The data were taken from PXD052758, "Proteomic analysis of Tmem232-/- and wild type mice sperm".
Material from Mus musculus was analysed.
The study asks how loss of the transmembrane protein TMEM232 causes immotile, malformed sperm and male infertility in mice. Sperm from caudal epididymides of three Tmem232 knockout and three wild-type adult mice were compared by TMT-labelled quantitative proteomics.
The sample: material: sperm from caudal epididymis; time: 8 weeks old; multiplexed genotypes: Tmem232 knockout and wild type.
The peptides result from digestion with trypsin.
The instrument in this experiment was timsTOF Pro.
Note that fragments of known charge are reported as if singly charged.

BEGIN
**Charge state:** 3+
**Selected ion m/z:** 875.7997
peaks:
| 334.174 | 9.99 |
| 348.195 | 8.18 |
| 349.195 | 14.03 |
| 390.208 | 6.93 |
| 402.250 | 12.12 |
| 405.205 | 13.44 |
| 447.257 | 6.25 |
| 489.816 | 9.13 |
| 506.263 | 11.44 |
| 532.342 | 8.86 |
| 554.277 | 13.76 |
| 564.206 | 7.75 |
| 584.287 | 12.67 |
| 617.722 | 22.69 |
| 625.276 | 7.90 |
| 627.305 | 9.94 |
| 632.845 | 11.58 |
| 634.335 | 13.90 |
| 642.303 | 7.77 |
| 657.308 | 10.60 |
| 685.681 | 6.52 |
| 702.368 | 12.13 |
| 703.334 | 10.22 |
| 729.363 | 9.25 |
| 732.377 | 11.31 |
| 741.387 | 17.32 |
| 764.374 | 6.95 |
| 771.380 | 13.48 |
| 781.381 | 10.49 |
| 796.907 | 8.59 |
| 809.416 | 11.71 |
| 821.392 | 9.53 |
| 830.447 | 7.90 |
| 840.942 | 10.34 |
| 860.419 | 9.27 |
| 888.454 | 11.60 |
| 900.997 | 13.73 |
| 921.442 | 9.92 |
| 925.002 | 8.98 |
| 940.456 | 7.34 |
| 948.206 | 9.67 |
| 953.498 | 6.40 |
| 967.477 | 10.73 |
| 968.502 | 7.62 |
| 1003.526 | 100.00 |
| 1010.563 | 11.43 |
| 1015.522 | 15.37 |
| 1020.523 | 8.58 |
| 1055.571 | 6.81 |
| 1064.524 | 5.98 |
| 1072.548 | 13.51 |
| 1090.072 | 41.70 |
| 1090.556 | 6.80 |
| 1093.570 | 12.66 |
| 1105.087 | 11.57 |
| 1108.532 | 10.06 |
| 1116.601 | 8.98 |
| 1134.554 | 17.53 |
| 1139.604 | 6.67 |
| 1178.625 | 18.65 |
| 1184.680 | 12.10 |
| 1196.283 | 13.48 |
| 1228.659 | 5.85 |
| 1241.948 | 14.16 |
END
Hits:
1) LAYVAAGDLAPINAFIGGLAAQEVMK + a sodium ion in place of a proton (+21.982 Da) (site open), 40%
Measured neutral mass: 2624.377 Da
Assigned peaks: 334.174 (int. AYV), 348.195 (b3), 447.257 (b4), 506.263 (y4), 634.335 (y5), 967.477 (b10), 1003.526 (y10), 1064.524 (b11), 1090.072 (y22++), 1116.601 (y11), 1139.604 (y23++)